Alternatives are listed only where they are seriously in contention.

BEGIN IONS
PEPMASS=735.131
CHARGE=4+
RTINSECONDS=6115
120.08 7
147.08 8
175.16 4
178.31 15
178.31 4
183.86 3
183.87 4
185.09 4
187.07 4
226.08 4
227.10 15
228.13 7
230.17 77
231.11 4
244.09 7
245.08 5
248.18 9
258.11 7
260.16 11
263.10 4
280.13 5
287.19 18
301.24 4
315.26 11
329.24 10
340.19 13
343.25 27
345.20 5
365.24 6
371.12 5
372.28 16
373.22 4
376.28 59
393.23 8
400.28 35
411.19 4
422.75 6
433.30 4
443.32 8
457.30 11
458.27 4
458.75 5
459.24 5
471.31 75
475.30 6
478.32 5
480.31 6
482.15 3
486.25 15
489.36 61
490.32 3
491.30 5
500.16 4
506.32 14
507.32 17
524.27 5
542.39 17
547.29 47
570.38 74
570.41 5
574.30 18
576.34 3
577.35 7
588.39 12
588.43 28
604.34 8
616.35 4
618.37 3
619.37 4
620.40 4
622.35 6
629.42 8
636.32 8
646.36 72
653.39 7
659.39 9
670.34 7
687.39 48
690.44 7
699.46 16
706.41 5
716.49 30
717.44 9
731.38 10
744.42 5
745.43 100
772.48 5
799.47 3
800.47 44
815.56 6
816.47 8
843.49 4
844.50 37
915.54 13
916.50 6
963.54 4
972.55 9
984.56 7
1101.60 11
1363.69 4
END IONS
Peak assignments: 376.28 -> y(1) +K[TMT6plex], 489.36 -> y(2) +L, 588.43 -> y(3) +V, 716.49 -> y(4) +Q, 815.56 -> y(5) +V, 547.29 -> b(3) +[TMT6plex]-TTD, 646.36 -> b(4) +V, 745.43 -> b(5) +V, 844.50 -> b(6) +V, 915.54 -> b(7) +A, 972.55 -> b(8) +G, 1101.60 -> b(9) +E, 1363.69 -> b(11) +FD, 570.41 -> y(3)-H2O, 699.46 -> y(4)-NH3, 618.37 -> a(4), 228.13 -> internal VAG, 258.11 -> internal AGE, 120.08 -> immonium F, 230.17 -> whole tag
Candidate: [TMT6plex]-TTDVVVAGEFDQGSDEENVQVLK[TMT6plex]
Assignment confidence: 99%
Modifications: a TMT 6/10/11-plex tag on the N-terminus and a TMT 6/10/11-plex tag on K23
Chemical formula: C121[13C]8H207N29[15N]2O46
Bonds covered: 13 of 22
Protein match: Chymotrypsinogen B (Ctrb1, Q9CR35)
Precursor neutral mass: 2936.495 Da
Residues the ladder does not order: T1-D3, F10-D11, Q12-N18

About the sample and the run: Taxon: Mus musculus. Sample details: material: jejunal tissue. Digestion was done with trypsin. Mass spectrometer Orbitrap Fusion Lumos, fragmentation HCD.